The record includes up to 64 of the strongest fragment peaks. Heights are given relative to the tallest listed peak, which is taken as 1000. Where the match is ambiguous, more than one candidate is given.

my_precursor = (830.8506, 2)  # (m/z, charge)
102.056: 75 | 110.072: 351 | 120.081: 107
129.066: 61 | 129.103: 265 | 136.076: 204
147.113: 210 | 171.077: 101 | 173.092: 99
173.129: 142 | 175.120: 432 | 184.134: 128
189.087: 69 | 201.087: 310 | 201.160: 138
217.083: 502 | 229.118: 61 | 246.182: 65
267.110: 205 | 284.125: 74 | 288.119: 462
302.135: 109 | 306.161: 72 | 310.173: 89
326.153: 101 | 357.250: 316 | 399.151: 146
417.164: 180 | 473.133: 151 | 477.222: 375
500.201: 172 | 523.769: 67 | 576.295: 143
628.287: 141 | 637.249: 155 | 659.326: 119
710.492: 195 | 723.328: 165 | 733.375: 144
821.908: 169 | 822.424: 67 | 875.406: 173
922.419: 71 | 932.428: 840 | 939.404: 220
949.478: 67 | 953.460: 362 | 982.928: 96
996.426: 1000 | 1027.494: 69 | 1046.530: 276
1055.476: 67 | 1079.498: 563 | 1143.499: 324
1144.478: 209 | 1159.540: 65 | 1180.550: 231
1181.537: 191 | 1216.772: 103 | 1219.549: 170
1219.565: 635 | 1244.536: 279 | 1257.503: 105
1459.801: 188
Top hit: TDAETFGSEM[Oxidation]VGNMR, 99%
Modifications: oxidation on M10
Formula: C66H105N19O27S2
Precursor mass error: -0.1 ppm
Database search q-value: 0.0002
Taxon: Trypanosoma brucei
Measured neutral mass: 1659.687 Da
Stretches of unproven order: T1-D2, S8-E9, G12-N13
Peaks accounted for: 175.120 y_1; 306.161 y_2; 477.222 y_4; 576.295 y_5; 723.328 y_6; 939.404 y_8; 996.426 y_9; 1143.499 y_10; 1244.536 y_11; 217.083 b_2; 288.119 b_3; 417.164 b_4; 875.406 y_8-CH4SO; 932.428 y_9-CH4SO; 1079.498 y_10-CH4SO; 1180.550 y_11-CH4SO; 399.151 b_4-H2O; 500.201 b_5-H2O; 189.087 a_2; 284.125 int AET-H2O; 302.135 int AET; 102.056 imm. E; 120.081 imm. F

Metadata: This sample is of Trypanosoma brucei origin. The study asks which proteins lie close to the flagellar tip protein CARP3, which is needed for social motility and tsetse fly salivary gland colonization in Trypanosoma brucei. Digest: trypsin. The mass spectrometer was Q Exactive. Charge deconvolution was applied to those fragments whose charge was readable.